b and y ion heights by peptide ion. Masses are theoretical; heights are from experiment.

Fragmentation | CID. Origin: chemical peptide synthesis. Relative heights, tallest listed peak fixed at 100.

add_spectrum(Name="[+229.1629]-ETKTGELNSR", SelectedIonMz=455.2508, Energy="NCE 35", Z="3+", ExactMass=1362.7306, masses=[175.119, 262.151, 294.681, 338.175, 345.205, 359.213, 373.716, 376.194, 388.698, 438.237, 460.260, 489.278, 494.779, 503.270, 551.801, 588.355, 595.317, 618.321, 675.342, 776.390], heights=[21, 6, 6, 9, 21, 29, 6, 32, 12, 24, 21, 59, 9, 12, 6, 100, 15, 24, 65, 21], annotation=["y1", "y2", "b3^2", "y6^2", "b4^2", "b1", "b5^2", "y3", "y7^2", "b6^2", "b2", "y4", "b7^2", "y9^2", "b8^2", "b3", "b9^2", "y5", "y6", "y7"])

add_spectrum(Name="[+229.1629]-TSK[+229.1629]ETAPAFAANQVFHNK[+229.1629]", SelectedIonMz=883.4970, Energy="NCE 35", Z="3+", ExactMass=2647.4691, masses=[314.192, 331.218, 376.276, 387.727, 388.258, 418.250, 437.261, 452.779, 490.319, 501.290, 503.303, 538.821, 558.312, 587.348, 593.830, 622.866, 627.378, 629.349, 696.400, 702.883, 731.919, 738.401, 767.438, 774.446, 775.508, 786.928, 822.446, 824.459, 873.514, 888.488, 904.550, 938.022, 1001.573, 1005.598, 1011.557, 1076.635, 1080.086, 1115.616, 1116.120, 1137.108, 1159.636, 1173.688, 1186.653, 1244.725, 1257.690, 1391.793, 1404.759, 1462.831, 1475.796, 1533.868, 1572.848, 1647.911, 1775.969, 1875.038], heights=[5, 6, 29, 4, 3, 2, 2, 6, 44, 3, 12, 31, 6, 8, 9, 36, 54, 12, 57, 10, 70, 3, 51, 100, 42, 22, 6, 67, 25, 57, 7, 94, 9, 10, 47, 37, 33, 19, 12, 34, 8, 2, 14, 8, 7, 10, 2, 7, 1, 5, 4, 3, 2, 2], annotation=["y3^2", "b1", "y1", "y4^2", "b3^2", "b2", "y5^2", "b4^2", "y2", "y6^2", "b5^2", "b6^2", "y7^2", "b7^2", "y8^2", "b8^2", "y3", "y9^2", "b9^2", "y10^2", "b10^2", "y11^2", "b11^2", "y4", "b3", "y12^2", "y13^2", "b12^2", "y5", "b13^2", "b4", "b14^2", "y6", "b5", "b15^2", "b6", "b16^2", "y7", "y16^2", "b17^2", "y17^2", "b7", "y8", "b8", "y9", "b9", "y10", "b10", "y11", "b11", "y12", "b12", "b13", "b14"])

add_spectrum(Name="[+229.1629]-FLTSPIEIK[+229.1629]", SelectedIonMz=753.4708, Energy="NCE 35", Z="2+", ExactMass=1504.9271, masses=[376.276, 377.239, 414.773, 458.289, 489.360, 490.323, 508.813, 565.355, 591.370, 618.402, 678.402, 731.486, 775.455, 828.539, 888.539, 915.571, 1016.619, 1017.582, 1129.703, 1130.666], heights=[74, 69, 3, 2, 58, 71, 3, 3, 48, 35, 58, 54, 6, 100, 16, 57, 64, 89, 35, 52], annotation=["y1", "b1", "y5^2", "y6^2", "y2", "b2", "y7^2", "y8^2", "b3", "y3", "b4", "y4", "b5", "y5", "b6", "y6", "y7", "b7", "y8", "b8"])

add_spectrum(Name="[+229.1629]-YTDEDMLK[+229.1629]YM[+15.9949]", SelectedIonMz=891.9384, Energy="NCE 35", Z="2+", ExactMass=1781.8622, masses=[329.117, 393.234, 494.281, 609.308, 686.374, 727.884, 738.351, 799.459, 809.415, 853.378, 930.499, 984.418, 1045.526, 1097.502, 1174.569, 1289.595, 1390.643, 1454.760], heights=[1, 12, 7, 87, 10, 98, 15, 4, 100, 81, 36, 13, 10, 18, 39, 5, 12, 3], annotation=["y2", "b1", "b2", "b3", "y3", "b8^2", "b4", "y4", "b9^2", "b5", "y5", "b6", "y6", "b7", "y7", "y8", "y9", "b8"])

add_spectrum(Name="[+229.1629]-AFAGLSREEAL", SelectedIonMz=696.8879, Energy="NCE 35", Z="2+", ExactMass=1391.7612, masses=[203.139, 301.207, 332.182, 437.735, 448.276, 461.224, 466.779, 473.254, 519.313, 531.301, 546.788, 576.334, 595.822, 617.325, 631.341, 689.418, 704.357, 776.450, 817.441, 874.463, 932.552, 945.500, 1061.594, 1092.568, 1190.637], heights=[1, 40, 1, 2, 42, 3, 42, 9, 35, 31, 2, 32, 100, 28, 75, 45, 11, 28, 8, 41, 2, 42, 2, 52, 3], annotation=["y2", "b1", "y3", "y8^2", "b2", "y4", "b7^2", "y9^2", "b3", "b8^2", "y10^2", "b4", "b9^2", "y5", "b10^2", "b5", "y6", "b6", "y7", "y8", "b7", "y9", "b8", "y10", "b9"])

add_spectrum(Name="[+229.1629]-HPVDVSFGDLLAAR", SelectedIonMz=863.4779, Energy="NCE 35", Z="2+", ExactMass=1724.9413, masses=[367.229, 430.277, 464.282, 506.277, 534.787, 543.361, 563.350, 592.301, 648.843, 658.388, 678.377, 680.367, 705.385, 715.410, 740.904, 776.422, 777.446, 949.510, 1011.546, 1048.579, 1163.605, 1183.594, 1262.674, 1296.679, 1359.727, 1409.763, 1480.800, 1551.837], heights=[31, 3, 2, 2, 2, 32, 6, 8, 5, 2, 38, 2, 3, 4, 6, 4, 6, 11, 1, 54, 8, 24, 3, 2, 100, 2, 1, 5], annotation=["b1", "y4", "b2", "b7^2", "b8^2", "y5", "b3", "b9^2", "b10^2", "y6", "b4", "y13^2", "b11^2", "y7", "b12^2", "b13^2", "b5", "y9", "b7", "y10", "y11", "b9", "y12", "b10", "y13", "b11", "b12", "b13"])

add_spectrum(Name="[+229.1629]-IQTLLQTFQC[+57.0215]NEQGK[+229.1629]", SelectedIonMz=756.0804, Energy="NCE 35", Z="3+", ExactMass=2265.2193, masses=[343.254, 376.276, 402.724, 433.297, 471.313, 482.740, 546.769, 561.356, 572.361, 620.303, 670.827, 685.445, 690.398, 791.398, 798.529, 804.441, 847.940, 898.464, 926.587, 964.472, 1027.635, 1092.531, 1174.703, 1239.599, 1302.762, 1340.647, 1462.793], heights=[7, 27, 3, 100, 9, 23, 23, 70, 9, 20, 30, 47, 27, 9, 45, 35, 1, 3, 49, 36, 24, 18, 23, 4, 18, 1, 3], annotation=["b1", "y1", "y5^2", "y2", "b2", "y6^2", "y7^2", "y3", "b3", "y8^2", "y9^2", "b4", "y4", "y11^2", "b5", "y5", "y12^2", "y13^2", "b6", "y6", "b7", "y7", "b8", "y8", "b9", "y9", "b10"])

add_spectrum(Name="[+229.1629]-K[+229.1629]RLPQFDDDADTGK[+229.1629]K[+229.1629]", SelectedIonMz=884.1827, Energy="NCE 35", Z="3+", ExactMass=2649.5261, masses=[367.270, 372.268, 376.276, 395.781, 428.810, 446.305, 477.337, 503.818, 539.337, 541.366, 587.428, 596.851, 614.900, 654.364, 672.414, 711.877, 729.927, 733.534, 743.529, 785.412, 787.441, 790.555, 822.959, 849.441, 856.613, 891.603, 897.967, 953.666, 954.509, 1006.630, 1032.560, 1077.667, 1081.725, 1138.136, 1192.694, 1228.793, 1307.721, 1343.820, 1422.748, 1458.847, 1569.816, 1573.874, 1644.911, 1759.938], heights=[2, 4, 16, 4, 2, 40, 2, 2, 31, 4, 13, 23, 5, 22, 100, 5, 94, 11, 13, 5, 96, 12, 12, 7, 29, 37, 4, 1, 2, 5, 6, 41, 2, 7, 30, 4, 23, 11, 2, 10, 2, 11, 2, 12], annotation=["y2^2", "b2^2", "y1", "y3^2", "b3^2", "y4^2", "b4^2", "y5^2", "y6^2", "b5^2", "b1", "y7^2", "b6^2", "y8^2", "b7^2", "y9^2", "b8^2", "y2", "b2", "y10^2", "b9^2", "y3", "b10^2", "y11^2", "b3", "y4", "y12^2", "b4", "y13^2", "y5", "y14^2", "y6", "b5", "b14^2", "y7", "b6", "y8", "b7", "y9", "b8", "y10", "b9", "b10", "b11"])

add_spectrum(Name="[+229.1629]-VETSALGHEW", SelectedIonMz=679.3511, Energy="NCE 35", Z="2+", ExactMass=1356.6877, masses=[329.239, 334.140, 458.281, 471.199, 512.785, 528.220, 559.329, 577.306, 641.304, 646.361, 717.398, 830.482, 887.504, 900.421, 1024.562], heights=[1, 1, 2, 4, 34, 5, 1, 100, 3, 4, 9, 15, 26, 1, 7], annotation=["b1", "y2", "b2", "y3", "b8^2", "y4", "b3", "b9^2", "y5", "b4", "b5", "b6", "b7", "y8", "b8"])

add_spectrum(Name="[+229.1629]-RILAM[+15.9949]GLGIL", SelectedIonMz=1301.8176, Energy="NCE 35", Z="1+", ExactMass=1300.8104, masses=[386.271, 499.355, 612.439, 683.477, 830.512, 887.533, 916.554, 1000.617, 1057.639, 1170.723], heights=[3, 2, 3, 6, 7, 4, 5, 5, 43, 100], annotation=["b1", "b2", "b3", "b4", "b5", "b6", "y9", "b7", "b8", "b9"])

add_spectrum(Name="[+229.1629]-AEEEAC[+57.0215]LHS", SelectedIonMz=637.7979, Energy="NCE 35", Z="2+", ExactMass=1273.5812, masses=[243.109, 301.207, 356.193, 430.250, 487.698, 516.224, 559.292, 585.277, 587.261, 688.335, 716.303, 759.372, 845.346, 919.403, 974.388, 1032.487], heights=[22, 3, 4, 6, 2, 9, 11, 100, 12, 18, 4, 14, 3, 37, 2, 94], annotation=["y2", "b1", "y3", "b2", "y8^2", "y4", "b3", "b8^2", "y5", "b4", "y6", "b5", "y7", "b6", "y8", "b7"])

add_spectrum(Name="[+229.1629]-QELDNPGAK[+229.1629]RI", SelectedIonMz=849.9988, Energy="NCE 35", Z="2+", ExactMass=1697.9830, masses=[288.203, 358.229, 435.790, 487.271, 492.811, 550.325, 600.355, 606.867, 645.461, 706.401, 715.382, 716.498, 773.519, 784.451, 829.425, 870.572, 983.500, 984.615, 1099.642, 1212.726, 1341.769, 1411.795], heights=[1, 6, 3, 11, 17, 2, 5, 3, 3, 3, 100, 23, 4, 20, 16, 13, 3, 77, 4, 4, 5, 1], annotation=["y2", "b1", "y6^2", "b2", "y7^2", "y8^2", "b3", "y9^2", "y3", "b9^2", "b4", "y4", "y5", "b10^2", "b5", "y6", "b7", "y7", "y8", "y9", "y10", "b9"])

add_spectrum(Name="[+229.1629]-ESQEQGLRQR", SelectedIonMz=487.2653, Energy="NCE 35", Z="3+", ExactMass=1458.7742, masses=[175.119, 230.143, 286.685, 303.178, 315.196, 359.213, 379.225, 443.746, 446.245, 459.279, 507.776, 551.292, 572.363, 574.303, 579.309, 629.384, 643.339, 703.346, 757.443, 831.405, 888.426, 1001.510], heights=[14, 8, 4, 10, 2, 15, 100, 11, 19, 6, 3, 30, 3, 31, 27, 18, 33, 58, 2, 3, 5, 1], annotation=["y1", "y3^2", "y4^2", "y2", "y5^2", "b1", "y6^2", "y7^2", "b2", "y3", "y8^2", "y9^2", "y4", "b3", "b8^2", "y5", "b9^2", "b4", "y6", "b5", "b6", "b7"])

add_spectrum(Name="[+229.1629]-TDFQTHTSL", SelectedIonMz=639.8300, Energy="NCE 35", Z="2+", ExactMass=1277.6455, masses=[320.182, 446.245, 457.241, 480.243, 530.767, 558.288, 574.283, 593.313, 686.347, 721.372, 822.419, 833.415, 959.478], heights=[1, 15, 12, 25, 100, 5, 33, 5, 1, 16, 29, 6, 9], annotation=["y3", "b2", "y4", "b6^2", "b7^2", "y5", "b8^2", "b3", "y6", "b4", "b5", "y7", "b6"])